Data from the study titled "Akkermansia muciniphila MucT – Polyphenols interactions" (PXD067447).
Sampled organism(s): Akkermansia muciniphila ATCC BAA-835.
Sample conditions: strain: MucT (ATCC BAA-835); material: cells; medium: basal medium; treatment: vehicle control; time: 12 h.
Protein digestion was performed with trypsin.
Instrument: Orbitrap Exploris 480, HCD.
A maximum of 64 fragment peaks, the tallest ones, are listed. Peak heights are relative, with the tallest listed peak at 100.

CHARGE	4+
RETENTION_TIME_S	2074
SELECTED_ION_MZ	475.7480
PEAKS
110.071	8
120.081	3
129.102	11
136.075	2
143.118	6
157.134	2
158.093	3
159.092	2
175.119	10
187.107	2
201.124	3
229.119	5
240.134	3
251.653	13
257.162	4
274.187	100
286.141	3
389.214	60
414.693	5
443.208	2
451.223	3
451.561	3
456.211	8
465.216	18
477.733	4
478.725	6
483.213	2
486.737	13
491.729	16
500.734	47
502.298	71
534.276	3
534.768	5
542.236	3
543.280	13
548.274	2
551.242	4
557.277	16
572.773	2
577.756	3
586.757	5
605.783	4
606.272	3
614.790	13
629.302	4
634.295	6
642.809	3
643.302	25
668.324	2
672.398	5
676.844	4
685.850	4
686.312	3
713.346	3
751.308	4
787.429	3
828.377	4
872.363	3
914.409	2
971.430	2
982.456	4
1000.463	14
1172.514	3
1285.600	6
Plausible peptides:
1) KWNFHDTAIDGILDVR (firm)
Calculated mass: 1898.9639 Da; Backbone bonds with an ion: 12 of 15; From protein: site-specific DNA-methyltransferase (cytosine-N(4)-specific) (Amuc_0325, B2UMV9); Position in protein: 142-157; Taxon: Akkermansia muciniphila; Observed mass: 1898.963 Da
Fragment annotation: y1 = 175.119, y2 = 274.187, y3 = 389.214, y4 = 502.298, y4^2 = 251.653, y6 = 672.398, y7 = 787.429, b2^2 = 158.093, b5 = 713.346, b6 = 828.377, b6^2 = 414.693, b7^2 = 465.216, b8 = 1000.463, b8^2 = 500.734, b9^2 = 557.277, b10^2 = 614.790, b11 = 1285.600, b11^2 = 643.302, y2-NH3 = 257.162, b7-H2O^2 = 456.211, b8-H2O = 982.456, b8-H2O^2 = 491.729, b9-H2O^2 = 548.274, b10-H2O^2 = 605.783, b10-NH3^2 = 606.272, b11-H2O^2 = 634.295, internal ID-CO = 201.124, internal ID = 229.119, internal IDG = 286.141, imm H = 110.071, imm F = 120.081, imm W = 159.092